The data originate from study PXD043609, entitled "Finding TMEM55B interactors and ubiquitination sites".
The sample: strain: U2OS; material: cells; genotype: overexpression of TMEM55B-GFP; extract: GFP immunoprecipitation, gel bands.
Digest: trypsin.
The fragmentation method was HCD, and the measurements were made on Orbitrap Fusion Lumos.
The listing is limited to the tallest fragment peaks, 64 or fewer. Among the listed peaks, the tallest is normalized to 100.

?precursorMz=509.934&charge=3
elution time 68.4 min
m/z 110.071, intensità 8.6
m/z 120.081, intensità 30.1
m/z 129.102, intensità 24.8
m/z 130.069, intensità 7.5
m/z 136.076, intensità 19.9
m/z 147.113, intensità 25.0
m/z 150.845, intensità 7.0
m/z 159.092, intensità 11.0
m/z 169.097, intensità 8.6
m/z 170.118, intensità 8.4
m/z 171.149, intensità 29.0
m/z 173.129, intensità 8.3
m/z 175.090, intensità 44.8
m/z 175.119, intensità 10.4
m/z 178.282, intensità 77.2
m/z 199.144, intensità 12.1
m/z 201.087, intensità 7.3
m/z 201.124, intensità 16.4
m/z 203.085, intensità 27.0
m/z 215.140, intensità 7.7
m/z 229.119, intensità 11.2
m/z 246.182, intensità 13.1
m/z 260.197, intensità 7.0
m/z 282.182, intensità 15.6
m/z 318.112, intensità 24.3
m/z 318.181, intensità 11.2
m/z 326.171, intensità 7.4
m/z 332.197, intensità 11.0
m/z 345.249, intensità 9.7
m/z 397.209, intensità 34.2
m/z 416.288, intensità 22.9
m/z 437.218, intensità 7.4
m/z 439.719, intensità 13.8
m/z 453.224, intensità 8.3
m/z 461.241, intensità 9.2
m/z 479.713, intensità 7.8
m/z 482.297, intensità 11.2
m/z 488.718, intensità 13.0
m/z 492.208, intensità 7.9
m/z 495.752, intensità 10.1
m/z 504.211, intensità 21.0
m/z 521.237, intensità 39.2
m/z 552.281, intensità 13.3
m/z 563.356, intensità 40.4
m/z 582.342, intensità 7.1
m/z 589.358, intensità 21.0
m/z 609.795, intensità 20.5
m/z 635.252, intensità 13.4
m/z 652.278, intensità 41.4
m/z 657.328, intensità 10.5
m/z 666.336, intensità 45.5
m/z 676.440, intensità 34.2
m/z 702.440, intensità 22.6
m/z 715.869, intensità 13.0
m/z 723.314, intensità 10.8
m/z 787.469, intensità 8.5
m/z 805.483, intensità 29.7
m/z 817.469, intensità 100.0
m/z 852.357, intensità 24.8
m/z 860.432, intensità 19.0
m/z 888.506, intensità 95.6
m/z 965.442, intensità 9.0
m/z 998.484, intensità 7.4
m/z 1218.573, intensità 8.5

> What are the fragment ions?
[(147.11, "y1 +K"), (246.18, "y2 +V"), (345.25, "y3 +V"), (173.13, "y3++"), (416.29, "y4 +A"), (563.36, "y5 +F"), (282.18, "y5++"), (676.44, "y6 +L"), (805.48, "y7 +E"), (521.24, "b4"), (652.28, "b5 +M"), (723.31, "b6 +A"), (852.36, "b7 +E"), (965.44, "b8 +L"), (129.10, "y1-H2O"), (787.47, "y7-H2O"), (504.21, "b4-NH3"), (635.25, "b5-NH3"), (318.18, "internal FAV"), (332.20, "internal LFA"), (461.24, "internal AELF"), (120.08, "F immonium"), (136.08, "Y immonium")]

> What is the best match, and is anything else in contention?
KYDNMAELFAVVK (99%)

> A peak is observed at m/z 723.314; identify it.
The annotation at m/z 723.314 is b6, which stands for the first 6 residues (KYDNMA), charge 1+.

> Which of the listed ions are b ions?
b4, b5, b6, b7 and b8.

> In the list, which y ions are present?
y1, y2, y3, y4, y5, y6 and y7.

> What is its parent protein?
Vacuolar protein sorting-associated protein 28 homolog (VPS28, Q9UK41), residues 35 to 47.